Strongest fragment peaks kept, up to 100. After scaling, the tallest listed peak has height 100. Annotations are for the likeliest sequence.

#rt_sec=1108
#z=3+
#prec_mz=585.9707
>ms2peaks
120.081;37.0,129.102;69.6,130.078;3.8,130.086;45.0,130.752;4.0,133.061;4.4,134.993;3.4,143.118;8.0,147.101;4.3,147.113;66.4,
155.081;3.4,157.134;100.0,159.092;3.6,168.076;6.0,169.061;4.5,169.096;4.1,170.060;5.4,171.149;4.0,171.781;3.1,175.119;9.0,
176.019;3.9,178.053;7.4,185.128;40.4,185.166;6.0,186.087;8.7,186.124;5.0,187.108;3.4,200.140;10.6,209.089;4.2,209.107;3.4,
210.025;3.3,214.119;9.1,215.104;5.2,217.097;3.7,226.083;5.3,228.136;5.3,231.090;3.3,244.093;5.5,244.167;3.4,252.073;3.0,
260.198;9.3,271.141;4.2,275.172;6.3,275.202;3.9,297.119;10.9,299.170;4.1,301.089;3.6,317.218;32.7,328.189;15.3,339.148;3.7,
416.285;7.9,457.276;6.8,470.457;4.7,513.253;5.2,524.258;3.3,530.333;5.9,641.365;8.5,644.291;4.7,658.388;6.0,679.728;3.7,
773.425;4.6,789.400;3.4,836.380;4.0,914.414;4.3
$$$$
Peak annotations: {"129.102": "y_1-H2O", "130.086": "y_1-NH3", "147.113": "y_1", "157.134": "a_2", "185.128": "b_2", "186.087": "int. AN", "186.124": "int. NV-CO", "200.140": "int. NL-CO", "214.119": "int. NV", "226.083": "int. NE-H2O", "228.136": "int. NL", "244.093": "int. NE", "260.198": "y_2", "271.141": "int. NVG", "299.170": "b_3", "317.218": "y_3", "416.285": "y_4", "530.333": "y_5", "641.365": "y_6-NH3", "658.388": "y_6", "773.425": "y_7"}
Assignment: LANLRGDNEDQNVGIK (confident)
Mods: none
Calculated mass: 1754.8911 Da
Precursor mass error: -0.5 ppm
Matched intensity: 65%
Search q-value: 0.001
From protein: Chaperonin GroEL (groL, A0AAP4N2C5)
Residues: 426-441
Measured neutral mass: 1754.890 Da
Order taken from the database: L1-A2, L4-E9

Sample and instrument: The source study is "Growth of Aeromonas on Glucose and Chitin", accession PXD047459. Organisms in this study: Aeromonas bestiarum and Aeromonas rivuli. Cell pellets were lysed with beads and sonication; proteins from cells or supernatant were TCA precipitated, reduced, alkylated and trypsin digested, then HLB desalted. NanoLC C18 with a 240 min gradient on a Q Exactive Plus, DDA top10 HCD, duplicate injections. Protease: trypsin. Fragment ions were generated by HCD.